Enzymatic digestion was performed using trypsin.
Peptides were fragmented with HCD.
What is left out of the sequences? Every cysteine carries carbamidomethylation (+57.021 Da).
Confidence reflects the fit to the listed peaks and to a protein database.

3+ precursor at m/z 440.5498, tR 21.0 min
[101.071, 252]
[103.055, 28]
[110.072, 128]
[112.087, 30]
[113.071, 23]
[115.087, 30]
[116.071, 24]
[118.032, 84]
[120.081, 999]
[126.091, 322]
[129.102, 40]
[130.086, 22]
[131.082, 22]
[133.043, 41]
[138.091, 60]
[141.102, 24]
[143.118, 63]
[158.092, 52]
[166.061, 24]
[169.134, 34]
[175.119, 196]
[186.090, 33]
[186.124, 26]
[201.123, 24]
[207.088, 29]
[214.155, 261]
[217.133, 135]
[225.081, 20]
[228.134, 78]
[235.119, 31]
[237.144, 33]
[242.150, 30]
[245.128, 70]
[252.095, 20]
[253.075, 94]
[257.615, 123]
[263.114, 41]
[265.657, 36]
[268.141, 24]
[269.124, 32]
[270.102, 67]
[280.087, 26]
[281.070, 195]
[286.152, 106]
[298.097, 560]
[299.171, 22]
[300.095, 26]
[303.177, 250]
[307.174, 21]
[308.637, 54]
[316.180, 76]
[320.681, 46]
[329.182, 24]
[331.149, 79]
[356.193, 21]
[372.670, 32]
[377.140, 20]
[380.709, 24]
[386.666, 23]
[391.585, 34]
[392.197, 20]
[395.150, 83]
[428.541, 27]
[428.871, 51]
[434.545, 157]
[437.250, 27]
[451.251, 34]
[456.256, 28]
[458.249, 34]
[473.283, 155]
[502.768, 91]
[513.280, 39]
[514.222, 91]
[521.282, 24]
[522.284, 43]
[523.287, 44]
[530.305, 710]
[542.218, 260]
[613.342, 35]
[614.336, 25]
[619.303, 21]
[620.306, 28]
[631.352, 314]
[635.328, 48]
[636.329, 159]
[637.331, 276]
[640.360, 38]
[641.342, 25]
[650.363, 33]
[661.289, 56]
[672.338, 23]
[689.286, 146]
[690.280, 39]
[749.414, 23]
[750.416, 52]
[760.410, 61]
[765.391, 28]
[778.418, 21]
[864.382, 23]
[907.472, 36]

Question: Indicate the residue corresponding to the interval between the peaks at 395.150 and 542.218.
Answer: Subtraction gives 147.068, which matches the residue mass of phenylalanine (F) (147.068).

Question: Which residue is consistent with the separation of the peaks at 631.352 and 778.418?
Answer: Measured gap 147.066 versus residue mass 147.068: a match to phenylalanine (F).

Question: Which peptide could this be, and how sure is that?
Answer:
1. CHPFFTGK(+42.01)QR [probable, 90%]

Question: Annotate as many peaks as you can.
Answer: imm Q at 101.07, imm H at 110.07, imm R-17 at 112.09, imm F at 120.08, imm K(ac)-17 at 126.09, a1 at 133.04, imm K(ac) at 143.12, y1-17 at 158.09, y1 at 175.12, int. PF-28 at 217.13, int. GK(+42.01) at 228.13, int. HP at 235.12, y3^2+ at 237.14, int. PF at 245.13, y4^2+ at 265.66, a2 at 270.10, b2-18 at 280.09, y2-17 at 286.15, b2 at 298.10, int. K(+42.01)Q at 299.17, y2 at 303.18, y5-18^2+ at 307.17, y5^2+ at 316.18, int. TGK(+42.01) at 329.18, int. GK(+42.01)Q at 356.19, b3-18 at 377.14, y6-18^2+ at 380.71, b6-18^2+ at 386.67, int. PFF at 392.20, b3 at 395.15, precursor-18^3+ at 434.55, y3-17 at 456.26, y3 at 473.28, y8-18^2+ at 502.77, y4-17 at 513.28, a4 at 514.22, y4 at 530.31, b4 at 542.22, y5-18 at 613.34, y5 at 631.35, a5 at 661.29, b5 at 689.29, y6-18 at 760.41, y6 at 778.42, y7-18 at 907.47